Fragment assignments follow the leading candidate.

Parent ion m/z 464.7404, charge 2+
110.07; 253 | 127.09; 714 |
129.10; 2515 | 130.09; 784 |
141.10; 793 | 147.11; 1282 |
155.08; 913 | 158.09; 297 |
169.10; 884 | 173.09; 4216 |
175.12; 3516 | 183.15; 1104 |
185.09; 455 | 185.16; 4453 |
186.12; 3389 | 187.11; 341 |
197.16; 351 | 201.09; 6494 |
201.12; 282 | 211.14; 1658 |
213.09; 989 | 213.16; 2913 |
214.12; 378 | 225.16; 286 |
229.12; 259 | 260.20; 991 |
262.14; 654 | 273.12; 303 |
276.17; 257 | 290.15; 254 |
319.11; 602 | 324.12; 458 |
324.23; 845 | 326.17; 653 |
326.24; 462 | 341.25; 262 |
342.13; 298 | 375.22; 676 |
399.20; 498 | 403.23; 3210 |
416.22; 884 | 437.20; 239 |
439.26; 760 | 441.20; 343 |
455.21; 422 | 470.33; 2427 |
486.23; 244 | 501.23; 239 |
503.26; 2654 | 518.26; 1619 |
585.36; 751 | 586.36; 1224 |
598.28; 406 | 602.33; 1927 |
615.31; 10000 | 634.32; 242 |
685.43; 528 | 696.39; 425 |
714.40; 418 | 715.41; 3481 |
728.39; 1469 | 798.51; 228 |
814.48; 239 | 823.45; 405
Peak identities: 158.09 is y1-NH3; 173.09 is a2; 175.12 is y1; 201.09 is b2; 273.12 is y2-NH3; 290.15 is y2; 326.17 is internal LPD; 403.23 is y3; 439.26 is internal LPDI; 441.20 is internal PDID; 455.21 is internal ELPD; 501.23 is y4-NH3; 518.26 is y4; 598.28 is y5-NH3; 615.31 is y5; 728.39 is y6
Likeliest peptide: AELPDIDR
ID confidence: near certain, 99%
Alternatives: n/a
Elemental formula: C39H65N11O15
Bonds covered: 6 of 7
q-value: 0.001
Residues the ladder does not order: A1-E2

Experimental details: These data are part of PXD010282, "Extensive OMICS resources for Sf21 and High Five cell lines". The study's record names Spodoptera frugiperda and Trichoplusia ni. The sample: strain: Sf21; material: cells; extract: tryptic peptides, high pH reversed-phase prefractionated; method: MaxQuant Andromeda peak list, HCD FTMS. The proteins underwent trypsin digestion. Charge deconvolution was applied to those fragments whose charge was readable.